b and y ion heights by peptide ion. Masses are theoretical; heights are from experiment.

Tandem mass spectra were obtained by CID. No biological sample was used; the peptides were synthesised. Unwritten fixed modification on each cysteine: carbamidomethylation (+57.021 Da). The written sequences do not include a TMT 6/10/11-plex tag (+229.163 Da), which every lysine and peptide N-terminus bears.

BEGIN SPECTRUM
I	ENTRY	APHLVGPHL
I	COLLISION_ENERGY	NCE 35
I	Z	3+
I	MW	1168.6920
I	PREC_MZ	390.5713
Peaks
#1 132.10;1 (y1+)
#2 268.16;100 (b3++)
#3 269.16;9 (y2+)
#4 301.21;5 (b1+)
#5 318.20;7 (y6++)
#6 324.71;54 (b4++)
#7 366.21;5 (y3+)
#8 374.24;14 (b5++)
#9 398.26;14 (b2+)
#10 402.75;22 (b6++)
#11 423.24;26 (y4+)
#12 451.28;28 (b7++)
#13 519.81;37 (b8++)
#14 522.30;59 (y5+)
#15 535.32;40 (b3+)
#16 635.39;23 (y6+)
#17 648.40;1 (b4+)
#18 747.47;1 (b5+)
END SPECTRUM

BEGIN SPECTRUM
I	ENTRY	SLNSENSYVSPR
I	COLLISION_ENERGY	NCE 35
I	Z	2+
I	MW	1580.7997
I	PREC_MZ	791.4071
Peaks
#1 272.17;11 (y2+)
#2 317.20;31 (b1+)
#3 359.20;23 (y3+)
#4 430.29;29 (b2+)
#5 458.27;14 (y4+)
#6 544.33;40 (b3+)
#7 576.77;6 (y10++)
#8 621.34;17 (y5+)
#9 631.36;20 (b4+)
#10 633.31;9 (y11++)
#11 708.37;43 (y6+)
#12 760.40;100 (b5+)
#13 822.41;80 (y7+)
#14 874.45;31 (b6+)
#15 951.45;17 (y8+)
#16 961.48;31 (b7+)
#17 1038.49;51 (y9+)
#18 1124.54;49 (b8+)
#19 1152.53;63 (y10+)
#20 1223.61;66 (b9+)
#21 1265.61;43 (y11+)
#22 1310.64;43 (b10+)
#23 1407.70;20 (b11+)
END SPECTRUM

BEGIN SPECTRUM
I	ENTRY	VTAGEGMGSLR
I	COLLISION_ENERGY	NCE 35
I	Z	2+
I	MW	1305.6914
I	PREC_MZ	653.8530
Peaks
#1 288.20;1 (y2+)
#2 329.24;34 (b1+)
#3 375.24;1 (y3+)
#4 430.29;17 (b2+)
#5 432.26;4 (y4+)
#6 501.32;14 (b3+)
#7 558.34;12 (b4+)
#8 563.30;4 (y5+)
#9 620.32;72 (y6+)
#10 687.39;54 (b5+)
#11 744.41;27 (b6+)
#12 749.36;4 (y7+)
#13 806.38;30 (y8+)
#14 875.45;16 (b7+)
#15 877.42;26 (y9+)
#16 932.47;13 (b8+)
#17 978.47;100 (y10+)
#18 1019.50;26 (b9+)
#19 1132.59;11 (b10+)
END SPECTRUM

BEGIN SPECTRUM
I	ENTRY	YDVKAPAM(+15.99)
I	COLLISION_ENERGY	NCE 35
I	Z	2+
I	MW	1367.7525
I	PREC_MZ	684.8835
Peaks
#1 237.09;2 (y2+)
#2 334.14;15 (y3+)
#3 393.23;11 (b1+)
#4 405.18;7 (y4+)
#5 482.80;22 (b4++)
#6 508.26;79 (b2+)
#7 518.32;91 (b5++)
#8 566.84;10 (b6++)
#9 602.36;100 (b7++)
#10 607.33;16 (b3+)
#11 762.44;12 (y5+)
#12 861.51;49 (y6+)
#13 964.59;18 (b4+)
#14 976.53;10 (y7+)
#15 1035.62;31 (b5+)
#16 1203.71;2 (b7+)
END SPECTRUM

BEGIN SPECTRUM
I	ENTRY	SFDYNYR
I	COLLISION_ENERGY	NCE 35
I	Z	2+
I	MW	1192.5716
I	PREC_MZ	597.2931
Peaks
#1 175.12;3 (y1+)
#2 317.20;5 (b1+)
#3 338.18;3 (y2+)
#4 452.23;2 (y3+)
#5 464.27;5 (b2+)
#6 579.30;100 (b3+)
#7 615.29;94 (y4+)
#8 730.32;3 (y5+)
#9 742.36;9 (b4+)
#10 856.40;22 (b5+)
#11 877.38;5 (y6+)
#12 1019.47;9 (b6+)
END SPECTRUM

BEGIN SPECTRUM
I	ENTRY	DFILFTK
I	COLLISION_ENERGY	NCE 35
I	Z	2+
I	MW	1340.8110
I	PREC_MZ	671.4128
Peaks
#1 345.20;52 (b1+)
#2 376.28;30 (y1+)
#3 477.32;49 (y2+)
#4 492.27;66 (b2+)
#5 605.35;90 (b3+)
#6 624.39;84 (y3+)
#7 718.43;66 (b4+)
#8 737.48;100 (y4+)
#9 850.56;36 (y5+)
#10 865.50;33 (b5+)
#11 966.55;13 (b6+)
#12 997.63;40 (y6+)
END SPECTRUM

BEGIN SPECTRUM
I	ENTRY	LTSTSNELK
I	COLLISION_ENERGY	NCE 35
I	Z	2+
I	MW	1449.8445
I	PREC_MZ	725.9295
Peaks
#1 343.25;43 (b1+)
#2 376.28;84 (y1+)
#3 444.30;25 (b2+)
#4 489.36;60 (y2+)
#5 531.33;18 (b3+)
#6 618.40;14 (y3+)
#7 632.38;21 (b4+)
#8 719.41;5 (b5+)
#9 732.45;11 (y4+)
#10 819.48;27 (y5+)
#11 833.46;13 (b6+)
#12 920.53;24 (y6+)
#13 962.50;58 (b7+)
#14 1007.56;45 (y7+)
#15 1075.58;52 (b8+)
#16 1108.60;100 (y8+)
END SPECTRUM

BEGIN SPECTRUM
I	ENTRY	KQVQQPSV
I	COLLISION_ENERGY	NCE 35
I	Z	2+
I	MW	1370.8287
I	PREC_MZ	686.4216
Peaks
#1 302.17;10 (y3+)
#2 430.23;1 (y4+)
#3 471.81;16 (b4++)
#4 535.84;100 (b5++)
#5 584.37;5 (b6++)
#6 587.43;5 (b1+)
#7 627.88;27 (b7++)
#8 715.49;4 (b2+)
#9 814.56;8 (b3+)
#10 942.61;17 (b4+)
#11 1070.67;32 (b5+)
END SPECTRUM

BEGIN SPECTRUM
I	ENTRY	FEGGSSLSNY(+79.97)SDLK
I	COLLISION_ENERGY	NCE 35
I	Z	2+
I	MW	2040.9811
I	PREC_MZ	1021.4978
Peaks
#1 376.28;24 (y1+)
#2 377.24;15 (b1+)
#3 489.36;100 (y2+)
#4 506.28;36 (b2+)
#5 563.30;13 (b3+)
#6 604.39;7 (y3+)
#7 620.32;14 (b4+)
#8 691.42;11 (y4+)
#9 707.36;18 (b5+)
#10 768.86;1 (y12++)
#11 794.39;20 (b6+)
#12 907.47;35 (b7+)
#13 934.45;17 (y5+)
#14 994.50;46 (b8+)
#15 1048.49;11 (y6+)
#16 1108.55;11 (b9+)
#17 1135.52;44 (y7+)
#18 1248.61;12 (y8+)
#19 1335.64;13 (y9+)
#20 1351.58;9 (b10+)
#21 1422.67;9 (y10+)
#22 1438.61;10 (b11+)
#23 1479.69;8 (y11+)
#24 1536.71;46 (y12+)
#25 1553.64;72 (b12+)
#26 1665.76;2 (y13+)
#27 1666.72;15 (b13+)
END SPECTRUM